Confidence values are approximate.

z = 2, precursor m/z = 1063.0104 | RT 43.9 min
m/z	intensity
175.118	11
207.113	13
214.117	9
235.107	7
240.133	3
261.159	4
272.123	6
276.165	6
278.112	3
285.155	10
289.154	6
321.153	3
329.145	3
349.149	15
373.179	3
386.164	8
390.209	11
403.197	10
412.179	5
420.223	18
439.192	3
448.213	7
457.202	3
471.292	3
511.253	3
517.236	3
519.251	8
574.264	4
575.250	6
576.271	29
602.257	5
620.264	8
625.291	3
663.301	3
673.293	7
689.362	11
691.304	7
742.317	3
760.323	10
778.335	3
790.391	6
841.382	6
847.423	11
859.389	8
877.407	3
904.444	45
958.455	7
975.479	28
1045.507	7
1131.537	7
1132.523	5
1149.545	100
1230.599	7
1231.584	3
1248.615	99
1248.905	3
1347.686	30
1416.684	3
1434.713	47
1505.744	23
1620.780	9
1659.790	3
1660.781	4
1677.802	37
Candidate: AYGGVGDASVVSSAGGTLGENTR
Estimated confidence: 99%
Modifications: none | Calculated mass: 2124.0083 Da | Matched intensity: 88% | Bonds covered: 19 of 22 | Source protein: PDZ domain-containing protein (PHATRDRAFT_47657, B7G4F8) | Measured neutral mass: 2124.006 Da | Order not fixed by the main ion series: A1-Y2
Annotation: 175.118: y1, 207.113: a2, 214.117: internal-GGV, 235.107: b2, 272.123: internal-VGD, 276.165: y2, 278.112: internal-YGG, 321.153: a4, 329.145: internal-GVGD, 349.149: b4, 373.179: y3-NH3, 390.209: y3, 420.223: a5, 448.213: b5, 519.251: y4, 576.271: y5, 602.257: b7-H2O, 620.264: b7, 673.293: b8-H2O, 689.362: y6, 691.304: b8, 760.323: b9-H2O, 778.335: b9, 790.391: y7, 847.423: y8, 859.389: b10-H2O, 877.407: b10, 904.444: y9, 958.455: b11-H2O, 975.479: y10, 1131.537: y12-H2O, 1132.523: b13-H2O, 1149.545: y12, 1230.599: y13-H2O, 1231.584: y13-NH3, 1248.615: y13, 1347.686: y14, 1416.684: y15-H2O, 1434.713: y15, 1505.744: y16, 1620.780: y17, 1659.790: y18-H2O, 1660.781: y18-NH3, 1677.802: y18

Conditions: This one is from Phaeodactylum tricornutum. The proteins underwent trypsin digestion. Run on Q Exactive Plus.